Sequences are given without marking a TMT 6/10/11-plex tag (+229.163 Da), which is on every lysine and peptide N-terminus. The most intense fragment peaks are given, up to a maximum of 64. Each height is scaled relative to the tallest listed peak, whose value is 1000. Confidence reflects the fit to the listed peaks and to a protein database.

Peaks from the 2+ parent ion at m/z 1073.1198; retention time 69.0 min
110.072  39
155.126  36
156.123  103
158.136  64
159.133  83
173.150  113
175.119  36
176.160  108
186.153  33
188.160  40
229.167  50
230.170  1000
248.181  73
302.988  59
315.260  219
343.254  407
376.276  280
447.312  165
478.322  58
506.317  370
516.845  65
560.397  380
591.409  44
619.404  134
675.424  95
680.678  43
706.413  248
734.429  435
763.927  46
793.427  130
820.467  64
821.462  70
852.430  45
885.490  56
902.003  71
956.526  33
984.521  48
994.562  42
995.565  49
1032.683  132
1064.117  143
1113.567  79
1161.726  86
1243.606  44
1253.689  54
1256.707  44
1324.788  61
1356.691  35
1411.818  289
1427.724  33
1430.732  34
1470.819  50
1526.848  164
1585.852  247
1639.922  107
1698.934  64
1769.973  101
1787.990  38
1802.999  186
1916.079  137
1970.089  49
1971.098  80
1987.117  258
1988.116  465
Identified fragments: 230.170 -> tag ion, 315.260 -> a(1), 343.254 -> b(1), 376.276 -> y(1), 447.312 -> y(2), 478.322 -> a(2), 506.317 -> b(2), 560.397 -> y(3), 591.409 -> a(3), 619.404 -> b(3), 675.424 -> y(4), 706.413 -> y(8)(2+), 734.429 -> b(4), 763.927 -> y(9)(2+), 793.427 -> b(9)(2+), 820.467 -> y(10)(2+), 821.462 -> b(5), 885.490 -> b(11)(2+), 902.003 -> y(11)(2+), 956.526 -> a(6), 984.521 -> b(6), 1032.683 -> y(5), 1064.117 -> parent-H2O(2+), 1113.567 -> b(7), 1161.726 -> y(6), 1324.788 -> y(7), 1411.818 -> y(8), 1470.819 -> b(8), 1526.848 -> y(9), 1585.852 -> b(9), 1639.922 -> y(10), 1698.934 -> b(10), 1769.973 -> b(11), 1802.999 -> y(11)
Rank 1: LYIDSYEKDLAK (0.99)
Modified residues: only the fixed ones
Monoisotopic mass: 2144.2338 Da
Bonds covered: 11 of 11
Protein: Phosphoglucomutase-1 (PGM1, F6X8Q2)
Order taken from the database: none

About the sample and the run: The origin of the sample is Equus caballus. Experimental condition: strain: Warmblood; material: gluteus medius muscle; mixed groups: myofibrillar myopathy and control horses in one TMT10 set; extract: RIPA buffer protein extract, tryptic peptides. Proteins were proteolysed with trypsin. Acquisition instrument: Q Exactive HF.